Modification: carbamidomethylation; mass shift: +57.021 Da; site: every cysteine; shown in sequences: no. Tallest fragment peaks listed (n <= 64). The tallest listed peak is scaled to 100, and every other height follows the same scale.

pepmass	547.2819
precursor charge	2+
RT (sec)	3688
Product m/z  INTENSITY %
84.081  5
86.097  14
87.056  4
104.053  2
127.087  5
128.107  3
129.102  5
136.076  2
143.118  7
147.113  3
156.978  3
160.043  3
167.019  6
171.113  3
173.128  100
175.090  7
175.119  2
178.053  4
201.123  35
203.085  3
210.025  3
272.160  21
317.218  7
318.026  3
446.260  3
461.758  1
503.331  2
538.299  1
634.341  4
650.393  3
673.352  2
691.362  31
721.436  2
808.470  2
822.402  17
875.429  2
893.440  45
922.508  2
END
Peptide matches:
1) SIAMGSTEGLK [99%]
PTMs: none; Formula: C45H80N12O17S; Calculated monoisotopic mass: 1092.5485 Da; Mass error: +0.7 ppm; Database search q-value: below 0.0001; From protein: ATP synthase subunit beta (atpD, Q9HT20); Organism: Pseudomonas aeruginosa; Observed mass: 1092.549 Da; Order not fixed by the main ion series: S1-I2, S6-T7, G9-L10
Annotation: 147.113 [y1], 317.218 [y3], 446.260 [y4], 634.341 [y6], 691.362 [y7], 822.402 [y8], 893.440 [y9], 201.123 [b2], 272.160 [b3], 129.102 [y1-H2O], 673.352 [y7-H2O], 875.429 [y9-H2O], 173.128 [a2], 175.090 [int(AM-CO)], 203.085 [int(AM)], 84.081 [imm(K-NH3)], 86.097 [imm(L/I)], 104.053 [imm(M)]
Likely co-fragmented peptide: GLNSAFTVRK, 2+, precursor 546.81. Ions: 171.113 [b2], 503.331 [y4], 721.436 [y6], 808.470 [y7], 922.508 [y8]

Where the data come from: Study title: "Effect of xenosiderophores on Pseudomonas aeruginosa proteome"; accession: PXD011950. The sample comes from Pseudomonas aeruginosa PAO1. The study asks how Pseudomonas aeruginosa changes its proteome when it senses siderophores made by other microbes (xenosiderophores). PAO1 was grown under iron starvation with or without different xenosiderophores, and cell lysates were analysed by shotgun proteomics in biological triplicates. Conditions of this sample: strain: PAO1; material: cell lysate; medium: iron-starvation medium. The enzyme used for digestion was trypsin. Acquisition instrument: Q Exactive.